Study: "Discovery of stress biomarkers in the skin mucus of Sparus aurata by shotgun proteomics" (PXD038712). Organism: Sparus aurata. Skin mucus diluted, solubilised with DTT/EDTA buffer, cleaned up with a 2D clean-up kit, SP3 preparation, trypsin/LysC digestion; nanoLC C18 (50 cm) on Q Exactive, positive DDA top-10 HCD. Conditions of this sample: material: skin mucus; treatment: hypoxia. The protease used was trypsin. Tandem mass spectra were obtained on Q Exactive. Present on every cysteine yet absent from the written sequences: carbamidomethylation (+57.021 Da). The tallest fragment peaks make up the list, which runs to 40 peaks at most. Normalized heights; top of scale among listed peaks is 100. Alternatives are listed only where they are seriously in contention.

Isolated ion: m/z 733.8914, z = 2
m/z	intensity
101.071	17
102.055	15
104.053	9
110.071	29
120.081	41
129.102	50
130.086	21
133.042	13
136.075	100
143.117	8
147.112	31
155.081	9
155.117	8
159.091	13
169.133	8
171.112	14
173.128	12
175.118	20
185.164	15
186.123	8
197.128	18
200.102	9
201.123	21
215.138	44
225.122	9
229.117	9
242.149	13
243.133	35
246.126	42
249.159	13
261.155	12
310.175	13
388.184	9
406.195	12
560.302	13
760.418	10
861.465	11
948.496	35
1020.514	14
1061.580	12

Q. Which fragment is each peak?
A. 102.055 -> a1, 129.102 -> y1-H2O, 130.086 -> y1-NH3, 136.075 -> immonium Y, 143.117 -> internal LG-CO, 147.112 -> y1, 171.112 -> internal LG, 173.128 -> internal LS-CO, 201.123 -> internal LS, 215.138 -> a2, 225.122 -> b2-H2O, 243.133 -> b2, 261.155 -> y2, 388.184 -> b3-H2O, 406.195 -> b3, 560.302 -> y5, 760.418 -> y7, 861.465 -> y8, 948.496 -> y9, 1061.580 -> y10

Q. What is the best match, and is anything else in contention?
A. ELYLSTSLGELNK
Certainty: 99%

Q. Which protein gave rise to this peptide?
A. Ubiquitin carboxyl-terminal hydrolase 8 (USP8, A0A671Y1Z4), residues 10 to 22.

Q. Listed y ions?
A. y1, y2, y5, y7, y8, y9 and y10.

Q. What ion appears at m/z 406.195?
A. m/z 406.195 is labelled b3, which refers to the first 3 residues (ELY), charge 1+.

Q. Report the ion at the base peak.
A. What appears at m/z 136.075 is immonium Y, namely the immonium ion of tyrosine.